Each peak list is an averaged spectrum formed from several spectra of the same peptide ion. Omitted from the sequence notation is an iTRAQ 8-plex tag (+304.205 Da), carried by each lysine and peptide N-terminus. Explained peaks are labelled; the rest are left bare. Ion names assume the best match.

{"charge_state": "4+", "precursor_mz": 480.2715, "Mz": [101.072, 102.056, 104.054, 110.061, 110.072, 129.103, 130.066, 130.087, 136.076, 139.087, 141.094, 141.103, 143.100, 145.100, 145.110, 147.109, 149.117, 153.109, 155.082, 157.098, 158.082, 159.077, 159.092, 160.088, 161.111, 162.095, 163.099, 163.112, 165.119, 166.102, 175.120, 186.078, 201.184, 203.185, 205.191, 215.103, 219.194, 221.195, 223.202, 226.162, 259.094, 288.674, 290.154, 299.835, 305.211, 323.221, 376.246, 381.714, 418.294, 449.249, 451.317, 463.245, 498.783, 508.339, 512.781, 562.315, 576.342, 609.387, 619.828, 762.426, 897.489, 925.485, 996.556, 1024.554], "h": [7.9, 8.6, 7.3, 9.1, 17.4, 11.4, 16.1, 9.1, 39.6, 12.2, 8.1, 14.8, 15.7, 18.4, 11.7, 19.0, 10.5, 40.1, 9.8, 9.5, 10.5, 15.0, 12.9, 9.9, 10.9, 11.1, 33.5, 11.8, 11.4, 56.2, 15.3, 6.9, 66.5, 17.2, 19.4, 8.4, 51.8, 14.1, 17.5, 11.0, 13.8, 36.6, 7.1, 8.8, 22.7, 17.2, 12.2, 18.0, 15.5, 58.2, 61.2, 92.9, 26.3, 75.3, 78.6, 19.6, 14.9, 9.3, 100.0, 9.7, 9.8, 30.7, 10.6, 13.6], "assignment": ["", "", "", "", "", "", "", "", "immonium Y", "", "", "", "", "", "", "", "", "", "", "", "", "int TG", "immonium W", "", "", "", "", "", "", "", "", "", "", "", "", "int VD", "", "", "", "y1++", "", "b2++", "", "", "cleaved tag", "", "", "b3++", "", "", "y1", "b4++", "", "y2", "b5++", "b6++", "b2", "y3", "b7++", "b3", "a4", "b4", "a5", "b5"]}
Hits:
* RDWYVVDATGK 99%
Modifications: only the fixed ones
Chemical formula: C73[13C]14H136N22[15N]2O24
Theoretical neutral mass: 1917.0570 Da
Share of listed intensity explained: 47%
Bond coverage: 9 of 10
Protein match: Large ribosomal subunit protein uL13 (rplM, P0AA10)
Species: Escherichia coli
Residues the ladder does not order: R1-D2

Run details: The sample comes from Escherichia coli. The fragments were produced by HCD.